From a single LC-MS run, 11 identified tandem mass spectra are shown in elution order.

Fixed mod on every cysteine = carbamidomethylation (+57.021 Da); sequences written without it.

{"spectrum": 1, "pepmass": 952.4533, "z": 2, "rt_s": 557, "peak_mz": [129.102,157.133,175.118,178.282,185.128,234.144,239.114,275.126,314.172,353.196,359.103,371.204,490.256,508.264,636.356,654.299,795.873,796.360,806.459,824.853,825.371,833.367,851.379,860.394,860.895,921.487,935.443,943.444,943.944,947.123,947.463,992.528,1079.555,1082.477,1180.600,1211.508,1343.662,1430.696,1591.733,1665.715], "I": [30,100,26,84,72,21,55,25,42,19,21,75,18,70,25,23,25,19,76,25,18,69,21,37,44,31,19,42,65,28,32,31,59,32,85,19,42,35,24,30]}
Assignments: 234.144 -> y2+, 371.204 -> y3+, 508.264 -> y4+, 636.356 -> y5+, 806.459 -> y7+, 921.487 -> y8+, 992.528 -> y9+, 1079.555 -> y10+, 1180.600 -> y11+, 1343.662 -> y12+, 1430.696 -> y13+, 795.873 -> y14++, 860.394 -> y15++, 185.128 -> b2+, 314.172 -> b3+, 129.102 -> y1-H2O+, 353.196 -> y3-H2O+, 490.256 -> y4-H2O+, 851.379 -> y15-H2O++, 157.133 -> a2+, 943.444 -> parent-H2O++, 943.944 -> parent-NH3++, 275.126 -> int HH, 860.895 -> y15++ M+1
Best candidate: AIECSYTSADGLKHHSK
Probability correct: 99%
Bonds covered: 13 of 16; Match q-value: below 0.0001

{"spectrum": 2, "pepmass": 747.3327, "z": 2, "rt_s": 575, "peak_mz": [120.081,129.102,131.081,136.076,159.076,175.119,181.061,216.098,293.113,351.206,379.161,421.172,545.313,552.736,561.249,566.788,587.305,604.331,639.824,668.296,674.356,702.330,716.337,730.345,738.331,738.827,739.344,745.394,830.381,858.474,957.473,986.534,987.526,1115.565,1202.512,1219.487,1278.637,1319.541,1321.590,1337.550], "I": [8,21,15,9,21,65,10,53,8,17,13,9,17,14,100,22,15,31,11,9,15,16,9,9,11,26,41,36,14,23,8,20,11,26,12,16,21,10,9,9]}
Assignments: 175.119 -> y1+, 604.331 -> y4+, 561.249 -> y8++, 668.296 -> y10++, 159.076 -> b2+, 1319.541 -> b11+, 587.305 -> y4-NH3+, 702.330 -> y5-NH3+, 552.736 -> y8-NH3++, 1219.487 -> y9-NH3+, 131.081 -> a2+, 738.331 -> parent-H2O++
Best candidate: SAVDNCQDSWRR
Probability correct: 90%
Bonds covered: 4 of 11; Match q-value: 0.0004

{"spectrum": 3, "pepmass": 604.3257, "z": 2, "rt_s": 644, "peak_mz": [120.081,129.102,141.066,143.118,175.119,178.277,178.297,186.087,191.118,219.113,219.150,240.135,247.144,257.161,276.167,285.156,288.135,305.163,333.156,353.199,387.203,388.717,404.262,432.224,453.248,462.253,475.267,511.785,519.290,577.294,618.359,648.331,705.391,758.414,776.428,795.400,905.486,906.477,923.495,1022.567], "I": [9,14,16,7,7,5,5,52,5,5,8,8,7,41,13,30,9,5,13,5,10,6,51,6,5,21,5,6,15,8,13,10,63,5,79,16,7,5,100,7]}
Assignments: 404.262 -> y3+, 519.290 -> y4+, 618.359 -> y5+, 705.391 -> y6+, 353.199 -> y6++, 776.428 -> y7+, 388.717 -> y7++, 923.495 -> y8+, 462.253 -> y8++, 1022.567 -> y9+, 511.785 -> y9++, 186.087 -> b3+, 285.156 -> b4+, 432.224 -> b5+, 129.102 -> y1-H2O+, 758.414 -> y7-H2O+, 905.486 -> y8-H2O+, 906.477 -> y8-NH3+, 453.248 -> y8-H2O++, 257.161 -> a4+, 191.118 -> int FA-CO, 219.113 -> int FA, 219.150 -> int VF-CO, 247.144 -> int VF, 120.081 -> immonium F
Best candidate: GGAVFASVDTRK
Probability correct: 99%
Bonds covered: 7 of 11; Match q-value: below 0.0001

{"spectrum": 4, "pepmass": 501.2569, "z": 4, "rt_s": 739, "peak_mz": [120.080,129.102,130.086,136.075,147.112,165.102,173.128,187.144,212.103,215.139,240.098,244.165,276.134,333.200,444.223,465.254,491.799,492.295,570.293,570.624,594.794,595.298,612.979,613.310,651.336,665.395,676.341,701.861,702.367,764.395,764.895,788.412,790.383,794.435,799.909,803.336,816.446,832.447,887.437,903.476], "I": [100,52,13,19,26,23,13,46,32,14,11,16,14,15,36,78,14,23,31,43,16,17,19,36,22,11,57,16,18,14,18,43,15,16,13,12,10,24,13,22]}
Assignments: 147.112 -> y1+, 665.395 -> y5+, 333.200 -> y5++, 794.435 -> y6+, 764.395 -> y12++, 799.909 -> y13++, 276.134 -> b2+, 129.102 -> y1-H2O+, 130.086 -> y1-NH3+, 120.080 -> immonium F, 136.075 -> immonium Y, 764.895 -> y12++ M+1
Best candidate: FQQAGYRDEIEYKQVK
Probability correct: 90%
Bonds covered: 6 of 15; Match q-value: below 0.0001

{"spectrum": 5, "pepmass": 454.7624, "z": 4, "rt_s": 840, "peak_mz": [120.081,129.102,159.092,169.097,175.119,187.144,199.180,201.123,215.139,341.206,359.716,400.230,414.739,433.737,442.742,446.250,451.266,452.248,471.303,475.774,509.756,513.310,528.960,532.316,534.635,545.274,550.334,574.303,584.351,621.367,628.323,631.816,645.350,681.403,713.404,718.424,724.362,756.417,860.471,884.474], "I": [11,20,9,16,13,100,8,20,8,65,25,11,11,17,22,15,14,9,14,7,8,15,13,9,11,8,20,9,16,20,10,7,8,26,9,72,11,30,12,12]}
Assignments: 175.119 -> y1+, 451.266 -> y3+, 550.334 -> y4+, 621.367 -> y5+, 718.424 -> y6+, 359.716 -> y6++, 534.635 -> y14+++, 215.139 -> b2+, 187.144 -> a2+, 169.097 -> int PA, 400.230 -> int GSVR
Best candidate: TIGSVRPMKQPAVYIR
Probability correct: 90%
Bonds covered: 6 of 15; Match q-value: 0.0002

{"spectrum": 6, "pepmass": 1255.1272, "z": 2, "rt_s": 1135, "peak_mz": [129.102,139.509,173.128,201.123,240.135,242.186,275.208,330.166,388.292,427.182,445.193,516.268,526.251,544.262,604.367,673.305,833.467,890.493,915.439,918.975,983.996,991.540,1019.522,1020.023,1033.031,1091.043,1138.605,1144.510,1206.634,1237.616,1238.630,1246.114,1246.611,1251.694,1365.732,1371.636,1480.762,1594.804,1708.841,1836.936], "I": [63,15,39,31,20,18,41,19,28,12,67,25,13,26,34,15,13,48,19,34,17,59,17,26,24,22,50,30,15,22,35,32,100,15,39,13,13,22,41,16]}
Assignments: 275.208 -> y2+, 388.292 -> y3+, 604.367 -> y5+, 833.467 -> y7+, 890.493 -> y8+, 991.540 -> y9+, 1138.605 -> y10+, 1251.694 -> y11+, 1365.732 -> y12+, 1480.762 -> y13+, 1594.804 -> y14+, 1708.841 -> y15+, 1836.936 -> y16+, 918.975 -> y16++, 1033.031 -> y18++, 201.123 -> b2+, 330.166 -> b3+, 445.193 -> b4+, 544.262 -> b5+, 673.305 -> b6+, 915.439 -> b8+, 1144.510 -> b10+, 1371.636 -> b12+, 129.102 -> y1-H2O+, 427.182 -> b4-H2O+, 526.251 -> b5-H2O+, 173.128 -> a2+, 516.268 -> a5+, 1246.114 -> parent-H2O++, 1246.611 -> parent-NH3++, 242.186 -> int LK
Best candidate: SLEDVEKNNDNLFTGTQSELKK
Probability correct: 99%
Bonds covered: 17 of 21; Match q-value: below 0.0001

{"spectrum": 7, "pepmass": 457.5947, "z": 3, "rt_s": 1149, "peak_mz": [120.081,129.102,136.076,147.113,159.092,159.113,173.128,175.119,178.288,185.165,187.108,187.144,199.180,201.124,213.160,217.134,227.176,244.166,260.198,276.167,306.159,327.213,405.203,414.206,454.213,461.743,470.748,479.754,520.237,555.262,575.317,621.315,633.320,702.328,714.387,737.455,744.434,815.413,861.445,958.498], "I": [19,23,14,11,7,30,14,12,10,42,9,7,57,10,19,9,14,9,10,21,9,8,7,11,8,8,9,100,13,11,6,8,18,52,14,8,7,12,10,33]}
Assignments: 714.387 -> y6+, 861.445 -> y7+, 958.498 -> y8+, 479.754 -> y8++, 227.176 -> b2+, 470.748 -> y8-H2O++, 199.180 -> a2+, 120.081 -> immonium F
Best candidate: LLSVPFEKHSTL
Probability correct: 90%
Bonds covered: 4 of 11; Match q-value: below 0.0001

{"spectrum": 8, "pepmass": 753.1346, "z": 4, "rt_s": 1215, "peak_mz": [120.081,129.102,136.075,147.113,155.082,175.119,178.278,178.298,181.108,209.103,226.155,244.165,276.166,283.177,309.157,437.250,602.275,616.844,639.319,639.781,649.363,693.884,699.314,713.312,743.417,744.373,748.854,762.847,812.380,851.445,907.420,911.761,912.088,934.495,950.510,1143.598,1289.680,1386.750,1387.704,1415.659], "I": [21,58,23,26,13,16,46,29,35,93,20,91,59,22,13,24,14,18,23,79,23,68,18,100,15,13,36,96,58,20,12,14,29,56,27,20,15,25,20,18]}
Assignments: 147.113 -> y1+, 244.165 -> y2+, 851.445 -> y7+, 950.510 -> y8+, 616.844 -> y11++, 1386.750 -> y13+, 693.884 -> y13++, 743.417 -> y14++, 209.103 -> b2+, 639.781 -> b11++, 713.312 -> b12++, 762.847 -> b13++, 812.380 -> b14++, 129.102 -> y1-H2O+, 226.155 -> y2-H2O+, 181.108 -> a2+, 155.082 -> int PG, 283.177 -> int PGK, 309.157 -> int PGPG, 437.250 -> int PGPGK, 120.081 -> immonium F, 136.075 -> immonium Y
Best candidate: HAYGDQYRATDFVVPGPGKVEITYTPK
Probability correct: 90%
Bonds covered: 10 of 26; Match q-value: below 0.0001

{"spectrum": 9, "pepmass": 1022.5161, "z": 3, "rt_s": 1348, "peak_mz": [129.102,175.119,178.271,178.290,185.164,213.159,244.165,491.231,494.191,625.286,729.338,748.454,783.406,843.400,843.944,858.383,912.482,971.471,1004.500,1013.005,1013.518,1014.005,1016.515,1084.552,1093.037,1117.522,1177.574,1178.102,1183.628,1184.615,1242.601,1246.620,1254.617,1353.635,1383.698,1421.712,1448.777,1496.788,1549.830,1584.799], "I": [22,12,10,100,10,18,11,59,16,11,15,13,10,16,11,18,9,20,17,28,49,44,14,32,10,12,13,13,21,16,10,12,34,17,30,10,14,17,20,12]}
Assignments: 748.454 -> y6+, 1448.777 -> y12+, 1549.830 -> y13+, 843.944 -> y14++, 912.482 -> y15++, 1177.574 -> y20++, 213.159 -> b2+, 783.406 -> b7+, 1013.518 -> b9+, 1242.601 -> b11+, 129.102 -> y1-H2O+, 185.164 -> a2+, 1016.515 -> parent-H2O+++
Best candidate: VIAQYHAVMNDHHTSEEELLAIFNRK
Probability correct: 90%
Bonds covered: 9 of 25; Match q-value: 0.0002

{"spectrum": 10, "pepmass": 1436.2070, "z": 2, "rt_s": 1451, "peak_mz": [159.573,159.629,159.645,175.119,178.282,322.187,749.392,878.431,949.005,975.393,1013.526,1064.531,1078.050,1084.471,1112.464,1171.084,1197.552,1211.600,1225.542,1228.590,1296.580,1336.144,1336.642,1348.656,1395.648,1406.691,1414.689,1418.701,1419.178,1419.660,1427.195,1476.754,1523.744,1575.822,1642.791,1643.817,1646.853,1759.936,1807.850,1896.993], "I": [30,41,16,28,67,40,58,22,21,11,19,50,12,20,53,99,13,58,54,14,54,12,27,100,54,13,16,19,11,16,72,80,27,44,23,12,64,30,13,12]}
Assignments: 175.119 -> y1+, 322.187 -> y2+, 749.392 -> y6+, 878.431 -> y7+, 1064.531 -> y9+, 1211.600 -> y10+, 1348.656 -> y11+, 1476.754 -> y12+, 1575.822 -> y13+, 1646.853 -> y14+, 1759.936 -> y15+, 1896.993 -> y16+, 949.005 -> y16++, 1013.526 -> y17++, 1078.050 -> y18++, 1171.084 -> y19++, 1228.590 -> y20++, 1336.144 -> y22++, 975.393 -> b8+, 1112.464 -> b9+, 1225.542 -> b10+, 1296.580 -> b11+, 1395.648 -> b12+, 1523.744 -> b13+, 1807.850 -> b15+, 1642.791 -> b14-H2O+, 1084.471 -> a9+, 1197.552 -> a10+, 1427.195 -> parent-H2O++, 1336.642 -> y22++ M+1
Best candidate: SLTNDWEEHLAVKHFSVEGQLEFR
Probability correct: 99%
Bonds covered: 17 of 23; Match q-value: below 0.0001

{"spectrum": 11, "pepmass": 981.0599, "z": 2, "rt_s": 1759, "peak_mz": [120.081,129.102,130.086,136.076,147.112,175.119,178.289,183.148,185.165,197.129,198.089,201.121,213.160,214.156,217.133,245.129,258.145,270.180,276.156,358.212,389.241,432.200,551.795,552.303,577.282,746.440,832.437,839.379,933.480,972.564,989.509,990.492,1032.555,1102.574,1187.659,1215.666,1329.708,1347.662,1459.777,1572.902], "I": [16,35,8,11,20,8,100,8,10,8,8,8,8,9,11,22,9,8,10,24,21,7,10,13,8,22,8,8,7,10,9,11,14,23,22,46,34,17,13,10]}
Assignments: 147.112 -> y1+, 276.156 -> y2+, 389.241 -> y3+, 746.440 -> y6+, 989.509 -> b9+, 1102.574 -> b10+, 551.795 -> b10++, 1215.666 -> b11+, 1459.777 -> b13+, 1572.902 -> b14+, 129.102 -> y1-H2O+, 130.086 -> y1-NH3+, 258.145 -> y2-H2O+, 972.564 -> parent-NH3++, 358.212 -> int IPF, 120.081 -> immonium F, 552.303 -> b10++ M+1
Best candidate: FSARPSTIELIPFIIEK
Probability correct: 90%
Bonds covered: 7 of 16; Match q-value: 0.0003

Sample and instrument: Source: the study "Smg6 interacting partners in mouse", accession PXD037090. Sample origin: Mus musculus. Sample conditions: material: chromatoid body from testis; genotype: Smg6 germ-cell conditional knockout (Ngn3-Cre); extract: DDX4 immunoprecipitation (chromatoid body isolation). Digestion was done with trypsin. Which instrument and fragmentation? LTQ Orbitrap Elite and HCD.